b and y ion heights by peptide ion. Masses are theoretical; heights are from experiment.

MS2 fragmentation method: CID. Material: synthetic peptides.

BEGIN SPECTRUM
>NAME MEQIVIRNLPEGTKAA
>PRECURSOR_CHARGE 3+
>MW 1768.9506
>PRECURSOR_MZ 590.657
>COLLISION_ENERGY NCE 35
# mz, Relative, Ion
224.132, 1, y5^2
261.090, 7, b2
289.187, 1, y3
337.179, 33, y7^2
389.149, 12, b3
390.235, 3, y4
393.721, 2, y8^2
435.747, 4, b7^2
447.256, 7, y5
450.743, 2, y9^2
492.768, 21, b8^2
502.233, 13, b4
528.793, 18, y10^2
549.310, 58, b9^2
576.299, 16, y6
585.336, 1, y11^2
597.837, 1, b10^2
601.301, 6, b5
634.870, 53, y12^2
662.358, 5, b11^2
673.352, 100, y7
690.869, 11, b12^2
691.412, 44, y13^2
714.385, 7, b6
741.393, 3, b13^2
755.441, 72, y14^2
786.436, 79, y8
805.440, 6, b14^2
819.962, 20, y15^2
840.959, 19, b15^2
870.487, 2, b7
900.479, 3, y9
984.530, 7, b8
1056.580, 1, y10
1097.614, 14, b9
1169.664, 1, y11
END SPECTRUM

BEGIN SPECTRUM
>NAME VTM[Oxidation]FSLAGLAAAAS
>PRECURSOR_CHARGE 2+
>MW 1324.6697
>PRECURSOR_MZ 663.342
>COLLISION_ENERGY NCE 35
# mz, Relative, Ion
201.123, 1, b2
248.124, 4, y3
319.161, 17, y4
348.159, 6, b3
390.198, 48, y5
495.227, 10, b4
503.282, 11, y6
560.304, 39, y7
582.259, 81, b5
631.341, 61, y8
695.343, 35, b6
744.425, 15, y9
766.380, 51, b7
823.402, 10, b8
831.457, 11, y10
936.486, 100, b9
978.525, 6, y11
1007.523, 49, b10
1078.560, 29, b11
1125.561, 2, y12
1149.597, 20, b12
1220.634, 1, b13
1226.609, 1, y13
END SPECTRUM

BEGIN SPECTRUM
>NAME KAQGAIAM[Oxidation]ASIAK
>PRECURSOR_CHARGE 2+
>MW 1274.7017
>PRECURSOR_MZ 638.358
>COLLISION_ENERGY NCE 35
# mz, Relative, Ion
200.139, 17, b2
218.150, 23, y2
285.174, 1, b6^2
320.692, 2, b7^2
328.198, 23, b3
331.234, 13, y3
354.191, 4, y7^2
385.219, 8, b4
394.210, 10, b8^2
410.733, 2, y8^2
418.266, 23, y4
446.252, 2, y9^2
456.257, 33, b5
473.245, 14, b10^2
474.763, 5, y10^2
489.303, 23, y5
529.787, 70, b11^2
538.792, 18, y11^2
565.305, 15, b12^2
569.341, 50, b6
574.311, 30, y12^2
640.378, 2, b7
707.376, 96, y7
787.413, 15, b8
820.460, 71, y8
858.450, 16, b9
891.497, 26, y9
945.482, 25, b10
948.518, 100, y10
1058.566, 49, b11
1076.577, 45, y11
1129.603, 48, b12
1147.614, 86, y12
END SPECTRUM

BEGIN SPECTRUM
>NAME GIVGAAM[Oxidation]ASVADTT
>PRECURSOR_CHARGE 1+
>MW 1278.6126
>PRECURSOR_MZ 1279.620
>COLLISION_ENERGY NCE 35
# mz, Relative, Ion
398.240, 1, b5
407.177, 1, y4
469.277, 2, b6
506.246, 1, y5
593.278, 2, y6
616.312, 12, b7
664.315, 2, y7
687.349, 33, b8
774.381, 27, b9
811.350, 9, y8
873.450, 72, b10
882.387, 10, y9
944.487, 51, b11
953.424, 3, y10
1010.446, 20, y11
1059.514, 74, b12
1109.514, 25, y12
1160.562, 100, b13
1222.598, 1, y13
END SPECTRUM

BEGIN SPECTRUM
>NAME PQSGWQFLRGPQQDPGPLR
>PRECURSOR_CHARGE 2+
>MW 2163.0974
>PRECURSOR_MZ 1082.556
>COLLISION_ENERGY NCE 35
# mz, Relative, Ion
313.151, 1, b3
370.172, 1, b4
385.256, 1, y3
442.277, 1, y4
504.267, 1, y9^2
532.778, 1, y10^2
539.330, 54, y5
550.785, 1, b9^2
556.251, 1, b5
579.296, 1, b10^2
654.357, 1, y6
667.370, 1, y12^2
684.310, 1, b6
740.905, 1, y13^2
755.881, 1, b13^2
782.416, 1, y7
804.934, 1, y14^2
813.395, 1, b14^2
831.378, 1, b7
861.921, 1, b15^2
890.432, 1, b16^2
910.474, 1, y8
926.484, 1, y16^2
944.462, 1, b8
970.000, 1, y17^2
995.500, 1, b18^2
1007.527, 1, y9
1064.548, 9, y10
1100.564, 2, b9
1157.585, 1, b10
1220.649, 1, y11
1333.734, 1, y12
1382.696, 1, b12
1480.802, 1, y13
1510.755, 1, b13
1608.860, 3, y14
1625.782, 100, b14
1722.835, 1, b15
1779.856, 1, b16
1794.940, 1, y15
1851.961, 1, y16
1876.909, 1, b17
1989.993, 1, b18
END SPECTRUM

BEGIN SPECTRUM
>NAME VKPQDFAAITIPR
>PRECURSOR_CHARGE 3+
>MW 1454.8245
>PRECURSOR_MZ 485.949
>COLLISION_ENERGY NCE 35
# mz, Relative, Ion
175.119, 12, y1
193.132, 1, y3^2
228.171, 16, b2
243.655, 13, y4^2
272.172, 81, y2
284.658, 1, b5^2
300.197, 53, y5^2
325.223, 1, b3
335.716, 14, y6^2
358.192, 3, b6^2
371.235, 8, y7^2
385.256, 100, y3
393.711, 17, b7^2
429.229, 53, b8^2
444.769, 2, y8^2
453.282, 2, b4
486.303, 1, y4
502.282, 1, y9^2
536.295, 45, b10^2
566.311, 1, y10^2
568.309, 6, b5
592.837, 19, b11^2
599.388, 59, y5
614.838, 39, y11^2
641.364, 2, b12^2
670.425, 26, y6
678.885, 1, y12^2
715.377, 6, b6
741.462, 4, y7
786.414, 27, b7
857.452, 70, b8
970.536, 13, b9
1003.557, 1, y9
1071.583, 2, b10
END SPECTRUM

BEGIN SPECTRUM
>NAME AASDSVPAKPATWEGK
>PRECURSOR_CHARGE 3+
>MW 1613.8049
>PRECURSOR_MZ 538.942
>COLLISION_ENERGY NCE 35
# mz, Relative, Ion
204.134, 1, y2
230.114, 1, b3
260.132, 1, y4^2
310.656, 1, y5^2
333.177, 1, y3
345.140, 1, b4
346.174, 1, y6^2
394.701, 3, y7^2
414.217, 1, b9^2
432.173, 1, b5
458.748, 1, y8^2
462.743, 1, b10^2
494.267, 1, y9^2
498.261, 1, b11^2
519.256, 6, y4
531.241, 3, b6
542.793, 4, y10^2
592.327, 5, y11^2
620.304, 1, y5
628.294, 1, b7
635.843, 8, y12^2
691.341, 1, y6
693.357, 7, y13^2
699.331, 1, b8
706.346, 1, b14^2
734.857, 1, b15^2
736.873, 100, y14^2
772.391, 3, y15^2
788.394, 4, y7
827.426, 1, b9
916.489, 1, y8
987.526, 1, y9
995.516, 1, b11
1084.579, 1, y10
1096.563, 1, b12
1270.679, 1, y12
END SPECTRUM

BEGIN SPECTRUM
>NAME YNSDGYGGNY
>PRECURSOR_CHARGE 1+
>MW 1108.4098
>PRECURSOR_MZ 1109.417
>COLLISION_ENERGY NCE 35
# mz, Relative, Ion
353.146, 1, y3
365.146, 2, b3
410.167, 5, y4
480.173, 8, b4
537.194, 9, b5
573.230, 16, y5
630.252, 51, y6
700.257, 33, b6
745.279, 20, y7
757.279, 13, b7
814.300, 31, b8
832.311, 75, y8
928.343, 100, b9
946.354, 12, y9
END SPECTRUM

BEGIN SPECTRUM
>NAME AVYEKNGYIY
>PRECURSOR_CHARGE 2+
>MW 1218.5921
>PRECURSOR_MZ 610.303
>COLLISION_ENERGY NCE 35
# mz, Relative, Ion
171.113, 1, b2
182.081, 11, y1
295.165, 19, y2
296.160, 2, b5^2
334.176, 6, b3
353.182, 1, b6^2
379.198, 1, y6^2
443.719, 1, y7^2
458.229, 2, y3
463.219, 22, b4
463.224, 22, b8^2
515.250, 1, y4
519.766, 44, b9^2
525.251, 100, y8^2
574.785, 3, y9^2
629.293, 2, y5
705.357, 3, b6
757.388, 14, y6
762.378, 3, b7
886.430, 13, y7
925.441, 59, b8
1038.526, 53, b9
1049.494, 33, y8
END SPECTRUM